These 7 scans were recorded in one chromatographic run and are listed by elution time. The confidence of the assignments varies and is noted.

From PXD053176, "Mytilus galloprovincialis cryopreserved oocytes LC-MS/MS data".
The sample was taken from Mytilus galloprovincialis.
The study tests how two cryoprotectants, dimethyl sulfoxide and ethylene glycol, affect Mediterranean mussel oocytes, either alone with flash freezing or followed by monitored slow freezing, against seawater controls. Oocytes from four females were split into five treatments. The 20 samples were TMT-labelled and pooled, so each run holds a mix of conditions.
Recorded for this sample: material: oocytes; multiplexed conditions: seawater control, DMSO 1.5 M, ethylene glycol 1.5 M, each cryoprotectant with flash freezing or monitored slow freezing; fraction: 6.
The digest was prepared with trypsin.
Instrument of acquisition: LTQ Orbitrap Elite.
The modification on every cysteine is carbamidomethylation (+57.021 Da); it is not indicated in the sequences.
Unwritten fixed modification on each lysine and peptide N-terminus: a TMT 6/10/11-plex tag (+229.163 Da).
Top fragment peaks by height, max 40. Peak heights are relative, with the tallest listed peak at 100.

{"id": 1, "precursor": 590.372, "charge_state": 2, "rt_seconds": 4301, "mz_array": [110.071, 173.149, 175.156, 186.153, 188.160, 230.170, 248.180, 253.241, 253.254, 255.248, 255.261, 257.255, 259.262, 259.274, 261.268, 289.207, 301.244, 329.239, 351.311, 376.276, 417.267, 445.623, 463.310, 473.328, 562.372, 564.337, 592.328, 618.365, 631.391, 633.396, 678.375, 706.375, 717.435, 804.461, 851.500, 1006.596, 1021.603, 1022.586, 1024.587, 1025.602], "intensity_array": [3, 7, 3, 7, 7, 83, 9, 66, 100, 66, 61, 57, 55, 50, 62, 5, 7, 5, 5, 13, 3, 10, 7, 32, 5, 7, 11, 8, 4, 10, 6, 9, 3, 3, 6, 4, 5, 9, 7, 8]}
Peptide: VTTSVSK (doubtful)
Assignments:
230.170	intact tag
376.276	y1
618.365	b4
301.244	a1
463.310	y2
851.500	y6
562.372	y3
329.239	b1
631.391	y4-H2O
717.435	b5
804.461	b6

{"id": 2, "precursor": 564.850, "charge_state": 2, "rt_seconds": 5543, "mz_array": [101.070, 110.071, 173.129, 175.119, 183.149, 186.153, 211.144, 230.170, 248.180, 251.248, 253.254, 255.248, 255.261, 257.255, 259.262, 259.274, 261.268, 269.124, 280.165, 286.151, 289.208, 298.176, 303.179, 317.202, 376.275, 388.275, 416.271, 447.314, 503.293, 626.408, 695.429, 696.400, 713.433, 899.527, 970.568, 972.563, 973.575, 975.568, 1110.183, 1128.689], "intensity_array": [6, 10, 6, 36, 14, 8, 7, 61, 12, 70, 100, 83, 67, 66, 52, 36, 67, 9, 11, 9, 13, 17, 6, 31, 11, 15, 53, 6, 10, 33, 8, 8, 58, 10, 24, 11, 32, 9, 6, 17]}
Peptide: SVPLSLQR (fairly confident)
Assignments:
230.170	intact tag
713.433	b5
416.271	b2
175.119	y1
626.408	b4
317.202	b1
1128.689	precursor
298.176	int(PLS)
388.275	a2
289.208	a1
280.165	int(PLS-H2O)
503.293	y4
286.151	y2-NH3
695.429	b5-H2O
696.400	y6-NH3
303.179	y2
101.070	immonium Q

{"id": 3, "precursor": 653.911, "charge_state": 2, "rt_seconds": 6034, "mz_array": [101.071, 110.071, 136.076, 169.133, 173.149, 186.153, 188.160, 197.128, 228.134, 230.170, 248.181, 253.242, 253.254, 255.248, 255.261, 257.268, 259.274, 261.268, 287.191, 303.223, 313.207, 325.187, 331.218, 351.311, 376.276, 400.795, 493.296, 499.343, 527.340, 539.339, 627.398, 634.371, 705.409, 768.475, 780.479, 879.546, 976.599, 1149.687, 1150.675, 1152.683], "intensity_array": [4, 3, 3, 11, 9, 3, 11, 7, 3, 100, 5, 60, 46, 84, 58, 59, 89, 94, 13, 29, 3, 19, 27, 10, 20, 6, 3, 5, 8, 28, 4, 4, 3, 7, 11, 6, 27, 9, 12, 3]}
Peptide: unknown

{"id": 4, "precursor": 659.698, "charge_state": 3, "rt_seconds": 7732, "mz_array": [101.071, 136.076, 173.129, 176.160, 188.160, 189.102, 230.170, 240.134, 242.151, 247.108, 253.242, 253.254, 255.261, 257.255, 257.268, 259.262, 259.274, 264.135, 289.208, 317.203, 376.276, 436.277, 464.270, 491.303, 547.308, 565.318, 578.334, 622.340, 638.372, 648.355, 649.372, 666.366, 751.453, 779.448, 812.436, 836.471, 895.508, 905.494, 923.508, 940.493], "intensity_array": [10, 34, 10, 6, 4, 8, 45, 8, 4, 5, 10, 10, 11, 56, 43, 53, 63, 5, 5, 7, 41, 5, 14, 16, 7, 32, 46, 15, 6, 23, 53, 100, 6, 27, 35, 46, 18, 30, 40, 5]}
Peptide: not identified

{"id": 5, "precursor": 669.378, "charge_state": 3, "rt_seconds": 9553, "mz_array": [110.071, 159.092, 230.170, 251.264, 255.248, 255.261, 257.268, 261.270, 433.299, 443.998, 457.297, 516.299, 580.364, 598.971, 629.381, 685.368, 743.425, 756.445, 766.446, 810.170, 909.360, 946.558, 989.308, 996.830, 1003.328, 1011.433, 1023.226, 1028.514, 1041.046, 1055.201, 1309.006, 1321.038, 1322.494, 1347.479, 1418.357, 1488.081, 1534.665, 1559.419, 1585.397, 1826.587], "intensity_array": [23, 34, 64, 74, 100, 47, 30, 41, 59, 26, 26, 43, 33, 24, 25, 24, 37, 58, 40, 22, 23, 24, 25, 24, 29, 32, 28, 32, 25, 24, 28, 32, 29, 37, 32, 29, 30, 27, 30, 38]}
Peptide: LNLGEQEVQWFGK (leaning)
Assignments:
230.170	intact tag
433.299	y2
756.445	b5
766.446	y4
159.092	immonium W
580.364	y3
457.297	b2

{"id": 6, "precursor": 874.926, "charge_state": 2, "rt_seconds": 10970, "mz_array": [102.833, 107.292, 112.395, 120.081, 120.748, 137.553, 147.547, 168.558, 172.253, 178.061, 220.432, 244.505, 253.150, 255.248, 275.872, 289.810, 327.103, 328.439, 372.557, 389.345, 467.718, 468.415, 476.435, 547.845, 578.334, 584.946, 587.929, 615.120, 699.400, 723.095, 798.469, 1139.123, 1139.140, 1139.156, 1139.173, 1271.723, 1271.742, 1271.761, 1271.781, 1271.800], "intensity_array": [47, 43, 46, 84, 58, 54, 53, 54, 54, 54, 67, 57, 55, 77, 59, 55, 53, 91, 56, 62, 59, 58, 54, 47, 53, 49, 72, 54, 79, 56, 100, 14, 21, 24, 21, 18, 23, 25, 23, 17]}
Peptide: unassigned

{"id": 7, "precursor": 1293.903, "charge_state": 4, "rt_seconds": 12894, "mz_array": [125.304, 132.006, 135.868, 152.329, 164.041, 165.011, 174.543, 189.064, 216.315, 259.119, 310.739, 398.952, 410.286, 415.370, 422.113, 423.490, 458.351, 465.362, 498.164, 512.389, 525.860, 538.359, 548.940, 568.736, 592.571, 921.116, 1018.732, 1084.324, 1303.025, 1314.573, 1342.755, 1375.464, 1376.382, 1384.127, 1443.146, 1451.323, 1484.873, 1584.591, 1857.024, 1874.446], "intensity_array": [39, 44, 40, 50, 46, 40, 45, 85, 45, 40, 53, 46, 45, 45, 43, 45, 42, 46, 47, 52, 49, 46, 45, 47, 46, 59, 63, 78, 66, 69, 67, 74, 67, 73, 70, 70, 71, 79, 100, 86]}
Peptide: none found